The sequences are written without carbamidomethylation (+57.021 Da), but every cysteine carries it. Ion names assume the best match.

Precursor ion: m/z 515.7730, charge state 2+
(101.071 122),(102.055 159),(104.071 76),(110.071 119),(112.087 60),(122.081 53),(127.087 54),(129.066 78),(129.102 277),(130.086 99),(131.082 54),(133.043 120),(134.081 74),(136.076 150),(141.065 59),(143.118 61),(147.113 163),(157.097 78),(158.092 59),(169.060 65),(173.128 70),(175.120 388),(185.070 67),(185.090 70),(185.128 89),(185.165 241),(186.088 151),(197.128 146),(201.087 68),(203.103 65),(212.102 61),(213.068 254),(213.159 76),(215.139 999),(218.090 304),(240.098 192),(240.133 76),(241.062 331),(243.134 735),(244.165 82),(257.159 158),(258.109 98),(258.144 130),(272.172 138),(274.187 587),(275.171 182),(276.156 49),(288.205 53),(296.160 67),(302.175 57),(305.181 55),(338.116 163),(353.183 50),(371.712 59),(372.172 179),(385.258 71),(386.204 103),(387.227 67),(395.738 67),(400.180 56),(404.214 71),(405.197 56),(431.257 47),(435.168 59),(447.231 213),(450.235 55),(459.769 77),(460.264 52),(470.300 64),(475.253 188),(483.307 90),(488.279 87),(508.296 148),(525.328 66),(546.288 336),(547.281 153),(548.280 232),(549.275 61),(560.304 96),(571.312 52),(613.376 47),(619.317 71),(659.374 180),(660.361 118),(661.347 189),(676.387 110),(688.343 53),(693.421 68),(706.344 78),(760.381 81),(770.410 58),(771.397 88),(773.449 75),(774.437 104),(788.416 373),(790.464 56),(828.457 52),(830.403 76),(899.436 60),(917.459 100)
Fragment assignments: immonium Q = 101.071; immonium E = 102.055; y1-18 = 129.102; y1-17 = 130.086; y1 = 147.113; a2 = 215.139; b2 = 243.134; y2-18 = 257.159; y2-17 = 258.144; y2 = 275.171; y3-18 = 386.204; int(AAEQ) = 400.180; y3 = 404.214; y4 = 475.253; y5 = 546.288; y6 = 659.374; y7-18 = 770.410; y7-17 = 771.397; y7 = 788.416; y8 = 917.459
Proposed peptides:
1) LEQ[+0.9840]IAAEQK - 0.99
Molecular formula: C44H75N11O17
Theoretical neutral mass: 1029.5342 Da
From protein: RNA-binding protein Raly (RALY, Q9UKM9)

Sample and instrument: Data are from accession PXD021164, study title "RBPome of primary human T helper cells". The material is from Homo sapiens. Sample details: material: CD4+ T helper cells (TH0 culture); treatment: UV crosslinking; extract: oligo-dT RNA interactome capture eluate, RNase treated. Protease: trypsin. Acquisition details: instrument Q Exactive HF, fragmentation HCD.